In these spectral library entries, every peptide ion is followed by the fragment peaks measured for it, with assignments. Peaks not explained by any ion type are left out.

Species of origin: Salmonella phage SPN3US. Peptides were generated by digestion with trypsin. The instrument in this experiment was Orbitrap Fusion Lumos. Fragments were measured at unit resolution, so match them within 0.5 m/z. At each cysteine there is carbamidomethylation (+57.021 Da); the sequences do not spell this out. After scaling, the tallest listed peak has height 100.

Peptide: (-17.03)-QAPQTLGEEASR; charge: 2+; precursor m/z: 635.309
157.19 : 7 y1-H2O
175.09 : 14 y1
244.22 : 6 y2-H2O
280.12 : 5 b3
333.21 : 12 y3
390.30 : 5 b4-H2O
408.16 : 9 b4
462.23 : 11 y4
491.27 : 30 b5-H2O
509.21 : 11 b5
535.41 : 32 y10-H2O^2
544.27 : 22 y10^2
574.31 : 7 y5-NH3
591.36 : 11 y5
604.25 : 10 b6-H2O
626.34 : 10 prec-H2O^2
648.29 : 100 y6
649.30 : 9 y6 isotope
761.36 : 32 y7
862.43 : 42 y8
863.46 : 6 y8 isotope
Chance of being right: 99%

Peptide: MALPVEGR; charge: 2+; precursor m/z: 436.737
175.14 : 39 y1
185.20 : 9 b2-H2O
203.09 : 48 b2
215.13 : 3 y2-NH3
232.16 : 16 y2
279.18 : 36 y5^2
316.16 : 7 b3
344.17 : 2 y3-NH3
361.18 : 11 y3
385.17 : 2 a4
460.20 : 13 y4
539.33 : 2 y5-H2O
540.23 : 5 y5-NH3
557.24 : 100 y5
558.24 : 6 y5 isotope
670.36 : 17 y6
671.31 : 2 y6 isotope
741.31 : 13 y7
Chance of being right: 99%

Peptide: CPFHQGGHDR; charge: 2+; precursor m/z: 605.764
110.17 : 10 immonium H
120.13 : 8 immonium F
175.14 : 42 y1
403.70 : 39 y7^2
405.19 : 33 b3
406.30 : 8 b3 isotope
427.19 : 10 y3
477.34 : 24 y8^2
514.27 : 18 a4
541.25 : 48 y5
597.04 : 100 prec-H2O^2
652.31 : 17 b5-H2O or y6-NH3
669.35 : 45 y6
806.30 : 38 y7
953.47 : 31 y8
Chance of being right: 99%